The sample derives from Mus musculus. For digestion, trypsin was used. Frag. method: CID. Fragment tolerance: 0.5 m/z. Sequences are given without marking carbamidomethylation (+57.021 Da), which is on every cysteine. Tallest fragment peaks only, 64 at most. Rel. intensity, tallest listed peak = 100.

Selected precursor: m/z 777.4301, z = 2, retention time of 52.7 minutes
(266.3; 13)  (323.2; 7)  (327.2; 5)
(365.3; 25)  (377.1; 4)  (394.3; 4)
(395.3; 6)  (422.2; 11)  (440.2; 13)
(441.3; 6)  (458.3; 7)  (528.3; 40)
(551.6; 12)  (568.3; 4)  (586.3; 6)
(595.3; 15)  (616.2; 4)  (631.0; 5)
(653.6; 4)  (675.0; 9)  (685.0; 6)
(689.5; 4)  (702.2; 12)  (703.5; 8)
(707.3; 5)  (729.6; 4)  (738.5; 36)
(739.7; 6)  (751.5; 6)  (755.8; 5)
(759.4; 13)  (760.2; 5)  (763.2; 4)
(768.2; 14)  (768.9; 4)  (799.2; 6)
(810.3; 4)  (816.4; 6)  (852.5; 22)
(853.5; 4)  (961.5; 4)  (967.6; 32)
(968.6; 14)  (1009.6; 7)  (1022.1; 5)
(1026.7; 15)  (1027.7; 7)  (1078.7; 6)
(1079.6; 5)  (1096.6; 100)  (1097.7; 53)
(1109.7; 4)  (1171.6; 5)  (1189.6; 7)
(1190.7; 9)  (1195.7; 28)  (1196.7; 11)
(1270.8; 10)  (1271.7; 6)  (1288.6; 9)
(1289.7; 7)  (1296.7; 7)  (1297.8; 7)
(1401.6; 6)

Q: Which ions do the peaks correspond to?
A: 266.3 = y2+, 365.3 = y3+, 440.2 = b5-H2O+, 458.3 = b5+, 528.3 = y4+, 738.5 = y6+, 739.7 = y6+ isotope, 768.2 = parent-H2O++, 816.4 = b8+, 852.5 = y7+, 853.5 = y7+ isotope, 967.6 = y8+, 968.6 = y8+ isotope, 1009.6 = b10-NH3+, 1078.7 = y9-H2O+, 1096.6 = y9+, 1097.7 = y9+ isotope, 1171.6 = b11-H2O+, 1189.6 = b11+, 1195.7 = y10+, 1196.7 = y10+ isotope, 1270.8 = b12-H2O+, 1288.6 = b12+, 1289.7 = b12+ isotope, 1296.7 = y11+, 1297.8 = y11+ isotope, 1401.6 = b13+

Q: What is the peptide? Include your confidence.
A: IGSTVEDNPLYVLK[+6.0201] 99%